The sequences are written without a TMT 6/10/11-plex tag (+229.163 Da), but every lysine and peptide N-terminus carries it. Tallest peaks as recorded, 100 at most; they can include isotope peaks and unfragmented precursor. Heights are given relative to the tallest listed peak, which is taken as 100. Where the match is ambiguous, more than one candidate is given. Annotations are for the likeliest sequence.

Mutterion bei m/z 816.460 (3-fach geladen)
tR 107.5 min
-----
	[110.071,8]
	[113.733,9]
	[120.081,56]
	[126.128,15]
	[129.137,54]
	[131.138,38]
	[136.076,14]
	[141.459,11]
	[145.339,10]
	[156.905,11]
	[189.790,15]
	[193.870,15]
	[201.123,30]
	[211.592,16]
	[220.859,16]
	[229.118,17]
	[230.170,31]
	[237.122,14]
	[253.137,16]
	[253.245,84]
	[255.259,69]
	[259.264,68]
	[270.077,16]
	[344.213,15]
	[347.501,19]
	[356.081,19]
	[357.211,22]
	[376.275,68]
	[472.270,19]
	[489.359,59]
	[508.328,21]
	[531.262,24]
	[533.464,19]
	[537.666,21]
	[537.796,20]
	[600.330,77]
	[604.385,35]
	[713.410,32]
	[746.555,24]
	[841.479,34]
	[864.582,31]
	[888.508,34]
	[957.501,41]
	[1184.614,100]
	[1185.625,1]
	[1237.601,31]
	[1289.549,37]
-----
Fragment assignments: 376.28 is y1 | 489.36 is y2 | 604.39 is y3 | 344.21 is b1 | 472.27 is b2 | 600.33 is b3 | 713.41 is b4 | 841.48 is b5 | 1184.61 is b8 | 120.08 is immonium F | 230.17 is intact tag | 126.13 is reporter ion | 129.14 is reporter ion | 131.14 is reporter ion | 1185.63 is b8 isotope
Ranking:
- NQQLQDLDLFVNSVDLK, toss-up
- NQQLQDLDIFVNSVDIK, toss-up
Precursor neutral mass: 2446.358 Da

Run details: The sample derives from Lathyrus oleraceus subsp. oleraceus. Protein isolate from pea seeds, TMT labelling, fractionation into 8 fractions per plex, LC-MS/MS on Q Exactive. Recorded for this sample: material: seed protein isolate. Peptides were produced with trypsin as the protease. For these measurements the instrument was Q Exactive.